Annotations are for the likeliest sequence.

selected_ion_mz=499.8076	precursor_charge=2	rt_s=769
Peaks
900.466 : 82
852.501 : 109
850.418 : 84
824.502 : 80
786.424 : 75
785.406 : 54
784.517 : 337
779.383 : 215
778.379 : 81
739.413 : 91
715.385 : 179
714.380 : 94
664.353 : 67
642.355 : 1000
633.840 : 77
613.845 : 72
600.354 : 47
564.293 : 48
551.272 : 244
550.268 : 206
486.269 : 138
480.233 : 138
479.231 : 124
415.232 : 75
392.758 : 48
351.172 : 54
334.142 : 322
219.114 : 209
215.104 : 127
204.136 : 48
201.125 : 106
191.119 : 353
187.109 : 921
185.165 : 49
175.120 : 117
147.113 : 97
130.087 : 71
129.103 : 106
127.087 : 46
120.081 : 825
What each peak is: 147.113 -> y1 +K, 392.758 -> y7++, 215.104 -> b2 +DV, 739.413 -> b7, 852.501 -> b8 +L, 129.103 -> y1-H2O, 130.087 -> y1-NH3, 187.109 -> a2, 824.502 -> a8
Assignment: DVSLRPALK
Estimated confidence: low, 50%
Alternative assignments: something else (low, 50%)

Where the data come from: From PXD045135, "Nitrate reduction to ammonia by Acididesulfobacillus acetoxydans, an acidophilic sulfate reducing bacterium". The sample comes from Acididesulfobacillus acetoxydans. Sample conditions: strain: DSM 29876; material: cells; medium: anoxic basal medium with glycerol and yeast extract; time: mid-exponential phase; treatment: nitrate as electron acceptor (20 mM nitrate). The proteins underwent trypsin digestion. Note that the data were acquired on Orbitrap Exploris 480 with HCD fragmentation.